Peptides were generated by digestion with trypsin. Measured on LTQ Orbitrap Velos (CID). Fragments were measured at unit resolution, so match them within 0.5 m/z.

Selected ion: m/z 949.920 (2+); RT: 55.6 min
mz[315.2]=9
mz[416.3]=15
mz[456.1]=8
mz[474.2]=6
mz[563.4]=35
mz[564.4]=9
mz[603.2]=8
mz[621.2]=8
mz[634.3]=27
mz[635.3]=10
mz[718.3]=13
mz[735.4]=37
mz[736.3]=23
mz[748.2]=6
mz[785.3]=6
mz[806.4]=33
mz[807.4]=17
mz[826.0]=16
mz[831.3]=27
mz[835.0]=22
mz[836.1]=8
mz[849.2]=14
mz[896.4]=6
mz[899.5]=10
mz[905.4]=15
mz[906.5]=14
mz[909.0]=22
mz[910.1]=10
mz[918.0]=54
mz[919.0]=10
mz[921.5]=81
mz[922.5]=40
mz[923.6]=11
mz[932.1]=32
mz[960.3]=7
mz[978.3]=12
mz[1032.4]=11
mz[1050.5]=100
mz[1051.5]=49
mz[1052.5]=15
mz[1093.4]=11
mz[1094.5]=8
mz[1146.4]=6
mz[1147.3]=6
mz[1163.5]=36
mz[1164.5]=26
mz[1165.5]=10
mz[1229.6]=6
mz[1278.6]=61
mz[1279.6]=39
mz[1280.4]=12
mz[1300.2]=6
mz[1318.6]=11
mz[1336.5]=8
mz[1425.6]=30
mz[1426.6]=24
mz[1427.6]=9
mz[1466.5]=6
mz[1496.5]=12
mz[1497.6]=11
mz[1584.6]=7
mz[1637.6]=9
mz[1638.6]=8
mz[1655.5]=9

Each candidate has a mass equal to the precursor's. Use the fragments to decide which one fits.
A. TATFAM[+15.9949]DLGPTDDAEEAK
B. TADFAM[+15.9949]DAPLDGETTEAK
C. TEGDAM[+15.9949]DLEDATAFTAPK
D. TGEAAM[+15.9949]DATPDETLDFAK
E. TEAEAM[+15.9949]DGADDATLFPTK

TEGDAM[+15.9949]DLEDATAFTAPK, choice C. Matched b and y ion counts: 2 for A, 4 for B, 23 for C, 3 for D and 2 for E.

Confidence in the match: 99%
Interpreted peaks:
315.2: y3+ +APK
416.3: y4+ +T
563.4: y5+ +F
634.3: y6+ +A
735.4: y7+ +T
806.4: y8+ +A
921.5: y9+ +D
1050.5: y10+ +E
1163.5: y11+ +L
1278.6: y12+ +D
1425.6: y13+ +M[+15.9949]
835.0: y16++ +GDA
899.5: y17++ +E
474.2: b5+
621.2: b6+ +M[+15.9949]
736.3: b7+ +D
849.2: b8+ +L
978.3: b9+ +E
1093.4: b10+ +D
1164.5: b11+ +A
1336.5: b13+ +TA
1584.6: b15+ +FT
826.0: y16-H2O++
456.1: b5-H2O+
603.2: b6-H2O+
718.3: b7-H2O+
831.3: b8-H2O+
960.3: b9-H2O+
1146.4: b11-H2O+
1466.5: b14-NH3+
1637.6: b16-H2O+
564.4: y5+ isotope
635.3: y6+ isotope
807.4: y8+ isotope
922.5: y9+ isotope
1051.5: y10+ isotope
1094.5: b10+ isotope
1165.5: b11+ isotope
1279.6: y12+ isotope
1426.6: y13+ isotope
1638.6: b16-H2O+ isotope